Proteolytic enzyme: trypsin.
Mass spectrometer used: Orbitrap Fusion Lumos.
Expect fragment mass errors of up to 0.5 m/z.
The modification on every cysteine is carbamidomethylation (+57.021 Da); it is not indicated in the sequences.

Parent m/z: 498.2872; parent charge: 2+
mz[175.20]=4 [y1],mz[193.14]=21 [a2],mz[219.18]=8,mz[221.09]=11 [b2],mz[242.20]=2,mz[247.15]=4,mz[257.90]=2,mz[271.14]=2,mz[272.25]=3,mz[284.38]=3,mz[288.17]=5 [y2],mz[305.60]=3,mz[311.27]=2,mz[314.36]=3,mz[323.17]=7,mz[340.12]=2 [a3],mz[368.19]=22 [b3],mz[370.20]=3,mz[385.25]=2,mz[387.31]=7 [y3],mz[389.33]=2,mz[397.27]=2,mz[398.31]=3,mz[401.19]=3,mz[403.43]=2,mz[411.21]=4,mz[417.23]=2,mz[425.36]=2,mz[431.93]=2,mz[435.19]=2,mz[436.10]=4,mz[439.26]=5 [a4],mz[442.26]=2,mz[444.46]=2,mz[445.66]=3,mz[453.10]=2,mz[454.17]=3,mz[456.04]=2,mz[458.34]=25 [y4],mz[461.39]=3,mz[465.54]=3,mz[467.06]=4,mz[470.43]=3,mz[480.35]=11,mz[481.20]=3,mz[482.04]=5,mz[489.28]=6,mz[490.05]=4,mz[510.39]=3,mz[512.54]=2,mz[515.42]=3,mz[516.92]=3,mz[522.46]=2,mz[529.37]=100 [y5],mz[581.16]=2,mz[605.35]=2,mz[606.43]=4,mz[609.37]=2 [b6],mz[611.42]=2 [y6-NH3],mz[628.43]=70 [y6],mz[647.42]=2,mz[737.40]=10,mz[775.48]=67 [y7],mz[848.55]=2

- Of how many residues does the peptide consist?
  Peptide length = 9 residues.

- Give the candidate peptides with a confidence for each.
  GYFVAAVLR
Match probability: 99%

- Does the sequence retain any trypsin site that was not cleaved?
  No.

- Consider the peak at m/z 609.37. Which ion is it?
  m/z 609.37, ion b6, the first 6 residues (GYFVAA), charge 1+.

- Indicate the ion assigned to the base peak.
  That's y5 at m/z 529.37, in other words the last 5 residues (AAVLR), charge 1+.

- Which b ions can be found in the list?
  b2, b3 and b6.